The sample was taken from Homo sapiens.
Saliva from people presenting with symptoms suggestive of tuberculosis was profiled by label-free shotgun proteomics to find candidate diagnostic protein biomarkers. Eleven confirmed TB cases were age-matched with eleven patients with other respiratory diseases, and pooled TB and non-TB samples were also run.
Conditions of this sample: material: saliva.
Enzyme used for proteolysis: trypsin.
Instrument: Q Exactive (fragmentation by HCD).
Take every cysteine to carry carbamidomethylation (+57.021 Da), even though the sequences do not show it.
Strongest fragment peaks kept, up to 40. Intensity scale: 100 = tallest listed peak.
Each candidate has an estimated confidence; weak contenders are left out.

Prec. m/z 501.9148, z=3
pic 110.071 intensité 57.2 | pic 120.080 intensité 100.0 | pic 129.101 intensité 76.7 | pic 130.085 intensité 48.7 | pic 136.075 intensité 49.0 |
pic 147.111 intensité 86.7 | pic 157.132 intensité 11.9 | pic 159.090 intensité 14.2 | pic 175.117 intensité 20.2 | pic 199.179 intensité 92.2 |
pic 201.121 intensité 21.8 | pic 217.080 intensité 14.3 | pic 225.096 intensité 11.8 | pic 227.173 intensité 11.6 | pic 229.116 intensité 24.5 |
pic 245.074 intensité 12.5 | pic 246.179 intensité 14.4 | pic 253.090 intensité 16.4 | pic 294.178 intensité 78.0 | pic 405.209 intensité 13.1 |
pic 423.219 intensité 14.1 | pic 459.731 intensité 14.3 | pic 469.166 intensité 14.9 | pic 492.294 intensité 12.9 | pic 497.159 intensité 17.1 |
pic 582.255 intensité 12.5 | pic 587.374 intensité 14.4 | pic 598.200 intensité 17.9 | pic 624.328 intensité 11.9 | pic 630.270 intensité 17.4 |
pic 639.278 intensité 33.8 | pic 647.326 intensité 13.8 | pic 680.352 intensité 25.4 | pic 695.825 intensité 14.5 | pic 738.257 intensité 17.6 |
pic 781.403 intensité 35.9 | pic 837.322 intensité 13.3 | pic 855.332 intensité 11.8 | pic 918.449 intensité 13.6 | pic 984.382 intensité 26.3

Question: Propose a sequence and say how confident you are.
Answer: LLDEDHTGTVEFK, 99%

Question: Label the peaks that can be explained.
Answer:
m/z 147.111: y1
m/z 294.178: y2
m/z 423.219: y3
m/z 680.352: y6
m/z 781.403: y7
m/z 918.449: y8
m/z 459.731: y8++
m/z 639.278: y11++
m/z 695.825: y12++
m/z 227.173: b2
m/z 129.101: y1-H2O
m/z 130.085: y1-NH3
m/z 405.209: y3-H2O
m/z 630.270: y11-H2O++
m/z 199.179: a2
m/z 201.121: int. TV
m/z 217.080: int. DE-CO
m/z 225.096: int. DH-CO
m/z 229.116: int. LD
m/z 245.074: int. DE
m/z 253.090: int. DH
m/z 497.159: int. DEDH
m/z 110.071: immonium H
m/z 120.080: immonium F

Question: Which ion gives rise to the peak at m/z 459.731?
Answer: The peak at m/z 459.731 is the ion y8++, which here means the last 8 residues (HTGTVEFK), charge 2+.

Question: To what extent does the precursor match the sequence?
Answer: The deviation from the calculated m/z of 501.9157 is -1.8 ppm.